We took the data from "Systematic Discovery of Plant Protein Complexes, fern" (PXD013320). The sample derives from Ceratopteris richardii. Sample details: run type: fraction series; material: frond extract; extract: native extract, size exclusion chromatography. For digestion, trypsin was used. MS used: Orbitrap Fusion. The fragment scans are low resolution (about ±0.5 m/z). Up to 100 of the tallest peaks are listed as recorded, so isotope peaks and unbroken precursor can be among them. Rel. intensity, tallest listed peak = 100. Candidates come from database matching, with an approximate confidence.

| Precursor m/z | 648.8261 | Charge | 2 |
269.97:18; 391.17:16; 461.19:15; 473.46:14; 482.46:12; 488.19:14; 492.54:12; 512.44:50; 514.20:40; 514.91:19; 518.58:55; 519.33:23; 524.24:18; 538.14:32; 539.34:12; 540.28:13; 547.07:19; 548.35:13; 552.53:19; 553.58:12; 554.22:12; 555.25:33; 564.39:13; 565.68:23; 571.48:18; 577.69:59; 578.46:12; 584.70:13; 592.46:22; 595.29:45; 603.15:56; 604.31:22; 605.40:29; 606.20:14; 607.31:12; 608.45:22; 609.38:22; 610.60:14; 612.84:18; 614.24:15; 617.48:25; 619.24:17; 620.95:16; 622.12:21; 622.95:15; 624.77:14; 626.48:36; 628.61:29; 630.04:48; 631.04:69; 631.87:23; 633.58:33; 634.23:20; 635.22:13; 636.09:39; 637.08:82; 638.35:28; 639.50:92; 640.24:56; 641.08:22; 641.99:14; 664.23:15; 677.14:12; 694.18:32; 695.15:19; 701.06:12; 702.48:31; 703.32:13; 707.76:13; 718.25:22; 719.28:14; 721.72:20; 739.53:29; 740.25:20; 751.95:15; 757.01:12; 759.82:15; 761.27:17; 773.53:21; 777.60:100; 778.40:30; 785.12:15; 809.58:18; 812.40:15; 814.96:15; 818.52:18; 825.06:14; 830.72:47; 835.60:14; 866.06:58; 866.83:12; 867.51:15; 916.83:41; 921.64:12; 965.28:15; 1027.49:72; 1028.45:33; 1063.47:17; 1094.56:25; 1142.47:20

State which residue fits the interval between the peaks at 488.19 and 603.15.
With a residue mass of 115.03, aspartate (D) matches the gap of 114.96.

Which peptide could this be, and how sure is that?
GPDPDLVDIAER (fairly high, 90%)

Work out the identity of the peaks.
b3+: 269.97
y4+: 488.19
y9++: 514.20
b6+: 595.29
y5+: 603.15
y5+ isotope: 604.31
precursor-H2O++: 639.50
b7+: 694.18
b7+ isotope: 695.15
y6+: 702.48
y6+ isotope: 703.32
y9+: 1027.49
y9+ isotope: 1028.45
y10+: 1142.47

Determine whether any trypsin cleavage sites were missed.
None present.

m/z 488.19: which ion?
The ion at m/z 488.19 is y4+, corresponding to the last 4 residues (IAER), charge 1+.

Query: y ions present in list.
y4, y5, y6, y9 and y10.

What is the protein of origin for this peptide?
Cytosolic Fe-S cluster assembly factor NBP35 (NBP35, A0A8T2UYY9), residues 52 to 63.